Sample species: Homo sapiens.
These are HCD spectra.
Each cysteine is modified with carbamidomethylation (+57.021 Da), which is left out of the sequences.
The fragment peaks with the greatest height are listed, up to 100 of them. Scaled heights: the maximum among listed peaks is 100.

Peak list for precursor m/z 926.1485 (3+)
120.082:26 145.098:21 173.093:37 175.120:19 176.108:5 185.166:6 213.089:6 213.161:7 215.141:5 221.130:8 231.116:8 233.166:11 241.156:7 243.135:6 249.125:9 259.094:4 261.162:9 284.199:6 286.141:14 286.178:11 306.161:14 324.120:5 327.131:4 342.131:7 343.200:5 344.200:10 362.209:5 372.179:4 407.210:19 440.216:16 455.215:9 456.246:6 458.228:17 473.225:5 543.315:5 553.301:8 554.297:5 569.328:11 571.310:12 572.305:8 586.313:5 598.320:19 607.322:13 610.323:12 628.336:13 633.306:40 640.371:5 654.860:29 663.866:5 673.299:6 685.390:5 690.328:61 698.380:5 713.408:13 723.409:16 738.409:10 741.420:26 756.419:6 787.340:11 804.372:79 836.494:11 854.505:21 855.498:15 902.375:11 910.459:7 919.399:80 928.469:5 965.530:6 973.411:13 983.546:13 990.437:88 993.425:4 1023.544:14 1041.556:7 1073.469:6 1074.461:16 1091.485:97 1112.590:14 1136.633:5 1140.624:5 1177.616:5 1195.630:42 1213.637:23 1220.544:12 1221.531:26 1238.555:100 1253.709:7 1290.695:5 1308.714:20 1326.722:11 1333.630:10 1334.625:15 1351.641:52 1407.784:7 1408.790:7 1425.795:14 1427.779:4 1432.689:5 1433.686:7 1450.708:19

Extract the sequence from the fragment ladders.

The precursor at m/z 926.1485, charge 3+, has a neutral mass of 2775.424 Da.

y series | from C-terminus | start H2O + H+ (19.018):
y1 175.120: +156.102 = R
y2 306.161: +131.041 = M
y3 407.210: +101.049 = T
y5 633.306: +226.096 = a gap, perhaps E + P
y6 690.328: +57.022 = G
y7 804.372: +114.044 = N
y8 919.399: +115.027 = D
y9 990.437: +71.038 = A
y10 1091.485: +101.048 = T
y11 1238.555: +147.070 = F
y12 1351.641: +113.086 = L/I
y13 1450.708: +99.067 = V
Delta mass, final y ion to intact peptide (MH+): 1325.72 = a gap, not read here

Start at 1.007 (a proton) and follow the b series from the N-terminus:
b2 173.093: +172.086 = a gap, perhaps A + T
b3 286.178: +113.085 = L/I
b4 343.200: +57.022 = G
b5 458.228: +115.028 = D
b6 571.310: +113.082 = L/I
b7 628.336: +57.026 = G
b8 741.420: +113.084 = L/I
b9 854.505: +113.085 = L/I
b10 983.546: +129.041 = E
b11 1112.590: +129.044 = E
b12 1213.637: +101.047 = T
b13 1326.722: +113.085 = L/I
b14 1425.795: +99.073 = V

The steps fix (172.086 Da)LGDLGLLEETLVLFTADNG(226.096 Da)TMR, where a mass stands for residues that they leave open. Any L could be I.

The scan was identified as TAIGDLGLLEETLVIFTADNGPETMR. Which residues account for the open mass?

TA weighs 172.085, for the gap of 172.086.
PE weighs 226.095, for the gap of 226.096.
Total: 2775.400 Da calculated, 2775.424 Da from the precursor.

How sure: 99%
Peak identities: y1 = 175.120, y2 = 306.161, y3 = 407.210, y5 = 633.306, y6 = 690.328, y7 = 804.372, y8 = 919.399, y9 = 990.437, y10 = 1091.485, y11 = 1238.555, y12 = 1351.641, y13 = 1450.708, b2 = 173.093, b3 = 286.178, b4 = 343.200, b5 = 458.228, b6 = 571.310, b7 = 628.336, b8 = 741.420, b9 = 854.505, b10 = 983.546, b11 = 1112.590, b12 = 1213.637, b13 = 1326.722, b14 = 1425.795, y6-NH3 = 673.299, y7-NH3 = 787.340, y8-NH3 = 902.375, y9-NH3 = 973.411, y10-H2O = 1073.469, y10-NH3 = 1074.461, y11-H2O = 1220.544, y11-NH3 = 1221.531, y12-H2O = 1333.630, y13-H2O = 1432.689, y13-NH3 = 1433.686, b5-H2O = 440.216, b6-H2O = 553.301, b7-H2O = 610.323, b8-H2O = 723.409, b9-H2O = 836.494, b10-H2O = 965.530, b12-H2O = 1195.630, b13-H2O = 1308.714, b14-H2O = 1407.784, a2 = 145.098, a6 = 543.315, int. LV-CO = 185.166, int. LV = 213.161, int. TL = 215.141, int. FT-CO = 221.130, int. FT-H2O = 231.116, int. IF-CO = 233.166, int. LE = 243.135, int. FT = 249.125, int. EE = 259.094, int. IF = 261.162, int. LGL = 284.199, int. IGD = 286.141, int. IFT-H2O = 344.200, int. IFT = 362.209, int. LEE = 372.179, int. LEET = 473.225, imm. F = 120.082, y12-H2O 13C = 1334.625, b14-H2O 13C = 1408.790